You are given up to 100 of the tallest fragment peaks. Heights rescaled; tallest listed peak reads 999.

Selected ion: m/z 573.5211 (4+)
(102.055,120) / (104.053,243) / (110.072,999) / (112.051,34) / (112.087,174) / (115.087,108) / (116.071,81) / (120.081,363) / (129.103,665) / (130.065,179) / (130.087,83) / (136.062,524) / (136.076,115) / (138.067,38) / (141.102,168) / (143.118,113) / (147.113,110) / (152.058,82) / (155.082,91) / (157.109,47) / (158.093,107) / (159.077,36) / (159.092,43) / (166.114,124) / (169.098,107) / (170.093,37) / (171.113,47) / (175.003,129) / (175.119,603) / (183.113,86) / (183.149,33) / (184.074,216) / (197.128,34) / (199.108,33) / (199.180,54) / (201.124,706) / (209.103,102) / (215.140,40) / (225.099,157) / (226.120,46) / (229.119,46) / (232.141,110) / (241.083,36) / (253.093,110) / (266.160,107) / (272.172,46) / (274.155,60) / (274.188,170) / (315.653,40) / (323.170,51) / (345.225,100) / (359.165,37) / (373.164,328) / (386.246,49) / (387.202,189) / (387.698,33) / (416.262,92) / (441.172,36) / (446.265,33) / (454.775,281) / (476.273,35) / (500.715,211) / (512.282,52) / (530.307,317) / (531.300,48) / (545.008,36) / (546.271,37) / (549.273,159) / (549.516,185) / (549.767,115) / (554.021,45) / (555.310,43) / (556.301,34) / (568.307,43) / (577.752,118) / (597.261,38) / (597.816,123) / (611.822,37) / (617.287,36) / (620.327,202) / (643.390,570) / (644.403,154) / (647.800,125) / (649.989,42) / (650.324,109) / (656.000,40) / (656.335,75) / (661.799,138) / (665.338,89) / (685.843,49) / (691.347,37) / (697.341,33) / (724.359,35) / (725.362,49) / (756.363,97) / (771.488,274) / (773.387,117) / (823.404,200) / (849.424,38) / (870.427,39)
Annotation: 175.119 [y1], 232.141 [y2], 345.225 [y3], 416.262 [y4], 530.307 [y5], 643.390 [y6], 771.488 [y7], 386.246 [y7^2], 454.775 [y8^2], 620.327 [y11^2], 685.843 [y12^2], 870.427 [y16^2], 229.119 [b2], 157.109 [y1-H2O], 158.093 [y1-NH3], 446.265 [y8-NH3^2], 823.404 [b8-H3PO4], 201.124 [a2], 102.055 [immonium E], 104.053 [immonium M], 110.072 [immonium H], 112.087 [immonium R-NH3]
Sequence: DLS(ph)RPGTNMSEDHKLNALGR, 0.65; or DLSRPGT(ph)NMSEDHKLNALGR, 0.35
Protein match: Mechanosensitive ion channel protein (stk-55, Q1K8H2)
Taxon: Neurospora crassa
Precursor neutral mass: 2290.055 Da

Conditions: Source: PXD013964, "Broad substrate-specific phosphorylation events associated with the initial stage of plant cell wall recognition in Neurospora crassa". The sample was prepared from Neurospora crassa. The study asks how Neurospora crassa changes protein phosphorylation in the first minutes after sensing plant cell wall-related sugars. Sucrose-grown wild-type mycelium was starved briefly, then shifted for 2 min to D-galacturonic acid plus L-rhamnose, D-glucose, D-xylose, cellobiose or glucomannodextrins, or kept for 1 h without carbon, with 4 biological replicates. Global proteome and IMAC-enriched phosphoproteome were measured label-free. The protein sample was treated with trypsin for digestion. Run on Q Exactive.